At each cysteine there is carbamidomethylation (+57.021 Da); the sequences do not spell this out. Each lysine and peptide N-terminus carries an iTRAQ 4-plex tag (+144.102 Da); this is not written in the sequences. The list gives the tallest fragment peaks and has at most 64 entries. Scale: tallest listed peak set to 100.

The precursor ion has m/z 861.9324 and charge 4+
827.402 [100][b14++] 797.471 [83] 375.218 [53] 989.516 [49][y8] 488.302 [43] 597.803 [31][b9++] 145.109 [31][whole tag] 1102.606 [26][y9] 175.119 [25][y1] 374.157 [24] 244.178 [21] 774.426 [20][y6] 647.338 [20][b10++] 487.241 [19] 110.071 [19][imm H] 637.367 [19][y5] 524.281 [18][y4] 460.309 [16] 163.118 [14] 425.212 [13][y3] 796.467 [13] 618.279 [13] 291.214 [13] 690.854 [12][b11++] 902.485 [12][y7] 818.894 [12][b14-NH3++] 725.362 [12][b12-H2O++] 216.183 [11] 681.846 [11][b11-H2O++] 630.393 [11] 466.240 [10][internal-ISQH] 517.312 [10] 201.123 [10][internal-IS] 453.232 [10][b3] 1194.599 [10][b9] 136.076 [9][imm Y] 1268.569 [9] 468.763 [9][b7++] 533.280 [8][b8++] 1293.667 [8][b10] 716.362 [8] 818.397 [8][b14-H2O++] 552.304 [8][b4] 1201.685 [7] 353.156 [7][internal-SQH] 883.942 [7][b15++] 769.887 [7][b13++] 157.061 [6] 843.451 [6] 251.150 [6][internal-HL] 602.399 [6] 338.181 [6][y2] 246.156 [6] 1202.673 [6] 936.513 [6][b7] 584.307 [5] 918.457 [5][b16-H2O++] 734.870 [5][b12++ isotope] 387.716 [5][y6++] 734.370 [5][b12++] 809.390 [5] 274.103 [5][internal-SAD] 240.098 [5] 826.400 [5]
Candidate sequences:
#1 GNHVIRDEEVSSADISSSSEVISQHLVSYR (near certain, 99%)
Modifications: only the fixed ones; Molecular formula: C142[13C]3H234N43[15N]O53; Share of listed intensity explained: 58%; Cleavages seen: 20 of 29; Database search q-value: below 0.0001; From protein: Nucleoprotein TPR (Tpr, F6ZDS4); Residues: 586-615; Organism: Mus musculus; Precursor neutral mass: 3443.700 Da; Residues whose order the peaks leave open: G1-H3, I5-D7, S16-V21

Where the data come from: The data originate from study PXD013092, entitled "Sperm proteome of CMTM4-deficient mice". Biological source: Mus musculus. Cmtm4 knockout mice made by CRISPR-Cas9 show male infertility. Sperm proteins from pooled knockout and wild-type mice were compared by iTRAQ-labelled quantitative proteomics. Sample details: material: sperm; itraq mix: Cmtm4 knockout and wild type. The digestion used trypsin. Spectra from Q Exactive.